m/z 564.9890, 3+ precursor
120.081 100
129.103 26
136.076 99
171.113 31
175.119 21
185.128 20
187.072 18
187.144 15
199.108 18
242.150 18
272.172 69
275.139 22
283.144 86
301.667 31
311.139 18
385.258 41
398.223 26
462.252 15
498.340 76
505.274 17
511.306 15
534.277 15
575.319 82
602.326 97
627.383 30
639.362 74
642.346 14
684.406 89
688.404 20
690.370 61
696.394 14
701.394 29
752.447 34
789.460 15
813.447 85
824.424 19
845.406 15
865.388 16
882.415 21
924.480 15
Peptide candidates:
#1 IFHLQIQEGELLPR [almost certain, 99%]
Modifications: none
Share of listed intensity explained: 49%
Protein match: LD24308p (orion, Q9W3M4)
Residues: 451-464
Species: Drosophila melanogaster
Precursor neutral mass: 1691.945 Da
Residues whose order the peaks leave open: I1-H3
Ions assigned:
imm. F	120.08
y1	175.12
int(EG)	187.07
int(LQ)	242.15
y2	272.17
y3	385.26
b3	398.22
y8-H2O²⁺	462.25
y4	498.34
b8²⁺	505.27
b4	511.31
y5	627.38
b5	639.36
y6	684.41
b6	752.45
y7	813.45
y8-NH3	924.48

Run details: Sample origin: Drosophila melanogaster. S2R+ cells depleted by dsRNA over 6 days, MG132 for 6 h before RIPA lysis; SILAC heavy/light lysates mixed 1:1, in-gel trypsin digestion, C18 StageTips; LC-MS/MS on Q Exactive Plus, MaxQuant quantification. Sample details: strain: S2R+; material: cells; silac mix: Hakai knockdown (heavy) vs lacZ control knockdown (light), forward. Enzyme: trypsin. Data were collected with HCD fragmentation on Q Exactive Plus.